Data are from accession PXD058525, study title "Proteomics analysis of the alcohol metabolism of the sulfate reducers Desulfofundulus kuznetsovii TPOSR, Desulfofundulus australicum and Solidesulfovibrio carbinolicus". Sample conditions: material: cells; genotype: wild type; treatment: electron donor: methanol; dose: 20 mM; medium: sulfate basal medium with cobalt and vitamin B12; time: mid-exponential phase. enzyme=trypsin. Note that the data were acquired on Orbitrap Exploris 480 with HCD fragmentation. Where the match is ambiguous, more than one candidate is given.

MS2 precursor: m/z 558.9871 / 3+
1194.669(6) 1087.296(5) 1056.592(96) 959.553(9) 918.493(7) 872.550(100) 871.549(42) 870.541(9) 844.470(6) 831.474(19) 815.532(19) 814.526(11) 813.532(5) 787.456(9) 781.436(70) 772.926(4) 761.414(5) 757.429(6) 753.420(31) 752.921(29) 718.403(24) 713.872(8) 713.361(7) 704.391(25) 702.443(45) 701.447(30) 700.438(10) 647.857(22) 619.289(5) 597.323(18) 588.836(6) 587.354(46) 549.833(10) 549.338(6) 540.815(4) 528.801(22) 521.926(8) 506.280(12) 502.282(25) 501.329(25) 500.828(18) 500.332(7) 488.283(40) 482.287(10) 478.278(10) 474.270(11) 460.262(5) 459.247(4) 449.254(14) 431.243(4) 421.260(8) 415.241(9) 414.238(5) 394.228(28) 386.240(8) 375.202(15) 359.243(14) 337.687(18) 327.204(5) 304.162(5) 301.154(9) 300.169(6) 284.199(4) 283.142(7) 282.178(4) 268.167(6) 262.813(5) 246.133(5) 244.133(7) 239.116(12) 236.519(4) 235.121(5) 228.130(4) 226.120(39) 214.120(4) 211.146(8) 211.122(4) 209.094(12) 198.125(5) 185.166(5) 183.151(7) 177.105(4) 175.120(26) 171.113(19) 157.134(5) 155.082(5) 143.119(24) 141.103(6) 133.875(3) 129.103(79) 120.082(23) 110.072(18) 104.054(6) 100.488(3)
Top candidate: LGPLTHPQLMVLAER, high
PTMs: none | Backbone bonds with an ion: 14 of 14 | Protein: Replication-associated recombination protein A (C3Y92_08330, A0A4P6HJG1)
What each peak is: 175.12 [y1]; 304.16 [y2]; 375.20 [y3]; 488.28 [y4]; 587.35 [y5]; 718.40 [y6]; 831.47 [y7]; 959.55 [y8]; 1056.59 [y9]; 528.80 [y9(2+)]; 597.32 [y10(2+)]; 647.86 [y11(2+)]; 704.39 [y12(2+)]; 752.92 [y13(2+)]; 502.28 [y13(3+)]; 781.44 [y14(2+)]; 171.11 [b2]; 268.17 [b3]; 844.47 [b8]; 772.93 [y14-17(2+)]; 143.12 [a2]; 284.20 [int(VLA)]; 415.24 [int(MVLA)]; 449.25 [int(PLTH)]; 104.05 [imm(M)]; 110.07 [imm(H)]; 753.42 [y13(2+) M+1]